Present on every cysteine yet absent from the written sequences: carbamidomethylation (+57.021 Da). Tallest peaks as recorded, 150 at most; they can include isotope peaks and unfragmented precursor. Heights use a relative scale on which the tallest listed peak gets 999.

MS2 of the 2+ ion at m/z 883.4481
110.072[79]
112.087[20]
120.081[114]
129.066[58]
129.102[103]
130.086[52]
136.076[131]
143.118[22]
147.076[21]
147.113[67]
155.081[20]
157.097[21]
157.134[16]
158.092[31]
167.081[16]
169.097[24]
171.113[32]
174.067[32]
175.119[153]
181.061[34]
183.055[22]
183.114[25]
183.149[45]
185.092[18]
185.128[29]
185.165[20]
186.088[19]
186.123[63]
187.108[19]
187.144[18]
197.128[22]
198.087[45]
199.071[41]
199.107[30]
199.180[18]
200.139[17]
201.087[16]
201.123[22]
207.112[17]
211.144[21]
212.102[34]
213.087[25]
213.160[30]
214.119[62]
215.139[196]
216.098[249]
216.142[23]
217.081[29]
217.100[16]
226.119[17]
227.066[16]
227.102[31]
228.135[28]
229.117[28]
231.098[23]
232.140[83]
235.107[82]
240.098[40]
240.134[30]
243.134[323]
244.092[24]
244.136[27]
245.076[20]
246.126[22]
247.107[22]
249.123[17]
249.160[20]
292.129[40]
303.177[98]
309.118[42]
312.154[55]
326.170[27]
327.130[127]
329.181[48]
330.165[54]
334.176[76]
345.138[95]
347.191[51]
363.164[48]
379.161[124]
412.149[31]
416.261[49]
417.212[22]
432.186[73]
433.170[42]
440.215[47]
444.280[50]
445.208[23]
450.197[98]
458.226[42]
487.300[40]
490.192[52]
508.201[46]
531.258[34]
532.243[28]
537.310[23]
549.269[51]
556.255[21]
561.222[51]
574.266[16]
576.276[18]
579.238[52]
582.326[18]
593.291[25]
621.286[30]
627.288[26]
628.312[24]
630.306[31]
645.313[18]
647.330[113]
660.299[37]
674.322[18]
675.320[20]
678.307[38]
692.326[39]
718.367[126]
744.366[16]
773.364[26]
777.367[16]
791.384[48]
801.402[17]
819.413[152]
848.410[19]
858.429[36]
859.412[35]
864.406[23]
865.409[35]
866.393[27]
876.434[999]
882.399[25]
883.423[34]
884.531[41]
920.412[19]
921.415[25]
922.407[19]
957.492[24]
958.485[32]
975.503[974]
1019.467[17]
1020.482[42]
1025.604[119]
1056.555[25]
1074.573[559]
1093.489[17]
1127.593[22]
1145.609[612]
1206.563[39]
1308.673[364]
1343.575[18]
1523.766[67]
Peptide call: IESQYAVVGTACALAGR
Match probability: 99%
Modified residues: only the fixed ones | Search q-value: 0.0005 | Measured neutral mass: 1764.882 Da | Stretches of unproven order: I1-E2
Ions assigned: 112.087 (immonium R-17), 129.066 (AG internal), 129.102 (VG-28 internal), 136.076 (immonium Y), 143.118 (AV-28 internal), 157.097 (VG internal), 157.134 (AL-28 internal), 158.092 (y1-17), 171.113 (AV internal), 175.119 (y1), 185.128 (AL internal), 198.087 (SQ-18 internal), 199.071 (ES-18 internal), 207.112 (YA-28 internal), 215.139 (a2), 216.098 (SQ internal), 216.142 (a2 M+1), 217.081 (ES internal), 217.100 (SQ internal M+1), 232.140 (y2), 235.107 (YA internal), 243.134 (b2), 244.136 (b2 M+1), 292.129 (QY internal), 303.177 (y3), 312.154 (b3-18), 327.130 (ESQ-18 internal), 329.181 (VGTA internal), 330.165 (b3), 334.176 (YAV internal), 345.138 (ESQ internal), 363.164 (QYA internal), 379.161 (SQY internal), 416.261 (y4), 440.215 (b4-18), 450.197 (SQYA internal), 458.226 (b4), 487.300 (y5), 508.201 (ESQY internal), 593.291 (a5), 621.286 (b5), 630.306 (y6-17), 647.330 (y6), 692.326 (b6), 718.367 (y7), 801.402 (y8-18), 819.413 (y8), 858.429 (y9-18), 859.412 (y9-17), 876.434 (y9), 957.492 (y10-18), 958.485 (y10-17), 975.503 (y10), 1056.555 (y11-18), 1074.573 (y11), 1127.593 (y12-18), 1145.609 (y12), 1308.673 (y13), 1523.766 (y15)

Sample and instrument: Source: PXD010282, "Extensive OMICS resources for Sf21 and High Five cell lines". Organisms in this study: Spodoptera frugiperda and Trichoplusia ni. Recorded for this sample: strain: Sf21; material: cells; extract: tryptic peptides, high pH reversed-phase prefractionated; method: MaxQuant Andromeda peak list, HCD FTMS. The digesting enzyme was trypsin. The peak lists were processed by MaxQuant, which moves fragments of known charge to their 1+ m/z.